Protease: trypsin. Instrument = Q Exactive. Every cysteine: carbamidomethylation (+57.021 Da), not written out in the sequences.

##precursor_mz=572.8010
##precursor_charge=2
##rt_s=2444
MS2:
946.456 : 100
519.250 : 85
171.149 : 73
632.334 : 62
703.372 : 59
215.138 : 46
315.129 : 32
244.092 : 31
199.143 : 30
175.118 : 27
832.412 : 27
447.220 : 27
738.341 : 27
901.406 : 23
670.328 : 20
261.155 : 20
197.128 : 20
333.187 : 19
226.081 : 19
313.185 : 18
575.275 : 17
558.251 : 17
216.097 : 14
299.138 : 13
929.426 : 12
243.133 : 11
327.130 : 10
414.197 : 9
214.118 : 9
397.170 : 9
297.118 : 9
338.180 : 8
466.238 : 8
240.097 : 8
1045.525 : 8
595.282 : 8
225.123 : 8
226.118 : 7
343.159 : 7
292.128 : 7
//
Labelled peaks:
mz,ion
175.118,y1
333.187,y3
519.250,y5
632.334,y6
703.372,y7
832.412,y8
946.456,y9
1045.525,y10
199.143,b2
313.185,b3
929.426,y9-NH3
171.149,a2
214.118,internal VN
216.097,internal NE-CO
226.081,internal NE-H2O
244.092,internal NE
297.118,internal NEA-H2O
315.129,internal NEA
343.159,internal VNE
414.197,internal VNEA
Ranking:
1. VVNEALGEASR, 99%
Modifications: none
Formula: C47H81N15O18
Theoretical neutral mass: 1143.5884 Da
Mass error: -0.8 ppm
Matched intensity: 68%
Bond coverage: 8 of 10
Neutral mass: 1143.587 Da
Order not shown by the fragments: G7-E8, A9-S10